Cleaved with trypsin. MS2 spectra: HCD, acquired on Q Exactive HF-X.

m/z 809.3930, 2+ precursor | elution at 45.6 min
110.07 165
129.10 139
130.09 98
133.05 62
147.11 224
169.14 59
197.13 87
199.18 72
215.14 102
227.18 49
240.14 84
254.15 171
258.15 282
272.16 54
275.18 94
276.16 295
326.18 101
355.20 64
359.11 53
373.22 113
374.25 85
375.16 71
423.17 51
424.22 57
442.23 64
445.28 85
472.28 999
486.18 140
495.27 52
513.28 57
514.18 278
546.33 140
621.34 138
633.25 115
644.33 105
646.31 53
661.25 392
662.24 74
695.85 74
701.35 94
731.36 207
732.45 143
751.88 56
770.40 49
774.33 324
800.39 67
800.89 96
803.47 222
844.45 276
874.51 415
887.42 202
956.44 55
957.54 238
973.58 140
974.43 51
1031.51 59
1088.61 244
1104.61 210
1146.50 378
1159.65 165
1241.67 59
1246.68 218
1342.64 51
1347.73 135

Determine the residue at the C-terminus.
That is lysine (K).

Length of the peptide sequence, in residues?
14 residues long.

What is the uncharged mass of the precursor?
1616.771 Da, calculated as (m/z − 1.00728) × 2.

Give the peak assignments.
147.11	y1 +K
276.16	y2 +E
472.28	y4 +PV
644.33	y6 +GD
731.36	y7 +S
844.45	y8 +L
957.54	y9 +I
1104.61	y10 +F
1241.67	y11 +H
621.34	y11++
701.35	y12++ +C[Carbamidomethyl]
751.88	y13++ +T
514.18	b4
661.25	b5 +F
774.33	b6 +I
887.42	b7 +L
1146.50	b10 +SGD
1342.64	b12 +PV
129.10	y1-H2O
130.09	y1-NH3
258.15	y2-H2O
359.11	b3-H2O
956.44	b8-H2O
486.18	a4
800.39	precursor-H2O++
169.14	internal PV-CO
197.13	internal PV
199.18	internal IL-CO
227.18	internal IL
326.18	internal PVE
110.07	immonium H
133.05	immonium C(cam)
800.89	precursor-H2O++ 13C

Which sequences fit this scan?
DTC[Carbamidomethyl]HFILSGDPVEK, probability 0.99
Probably mixed in: GTITSADVAASVTAVQK, 2+, precursor 809.95. Ions: b3 272.16, y2 275.18, y3 374.25, y4 445.28, y5 546.33, b7 646.31, y8 803.47, y9 874.51, y10 973.58, y11 1088.61, y12 1159.65, y13 1246.68, y14 1347.73